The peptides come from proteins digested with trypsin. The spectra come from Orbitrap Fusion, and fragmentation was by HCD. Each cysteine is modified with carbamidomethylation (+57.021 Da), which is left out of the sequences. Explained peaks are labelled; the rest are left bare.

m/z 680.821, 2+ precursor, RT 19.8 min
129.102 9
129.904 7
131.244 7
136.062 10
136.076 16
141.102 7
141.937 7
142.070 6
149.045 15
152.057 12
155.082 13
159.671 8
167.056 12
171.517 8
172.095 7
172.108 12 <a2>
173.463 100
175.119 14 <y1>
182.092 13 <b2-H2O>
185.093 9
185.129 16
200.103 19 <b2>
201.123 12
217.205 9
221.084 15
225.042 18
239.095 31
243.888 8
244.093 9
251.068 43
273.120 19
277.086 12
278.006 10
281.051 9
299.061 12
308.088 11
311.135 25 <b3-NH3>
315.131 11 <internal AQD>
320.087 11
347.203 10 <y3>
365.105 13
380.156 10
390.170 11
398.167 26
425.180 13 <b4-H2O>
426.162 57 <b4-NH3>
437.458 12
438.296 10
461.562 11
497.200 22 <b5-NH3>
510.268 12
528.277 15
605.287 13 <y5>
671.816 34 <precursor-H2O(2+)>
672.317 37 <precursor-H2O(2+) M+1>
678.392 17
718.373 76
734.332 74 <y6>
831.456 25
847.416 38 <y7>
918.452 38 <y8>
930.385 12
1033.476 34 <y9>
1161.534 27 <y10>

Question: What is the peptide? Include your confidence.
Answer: QAQDAIEEEATR
Chance of being right: 99%

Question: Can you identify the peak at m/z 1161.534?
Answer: Peak m/z 1161.534 -> y10: the last 10 residues (QDAIEEEATR), charge 1+.

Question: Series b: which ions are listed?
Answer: b2.

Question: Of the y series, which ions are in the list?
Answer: y1, y3, y5, y6, y7, y8, y9 and y10.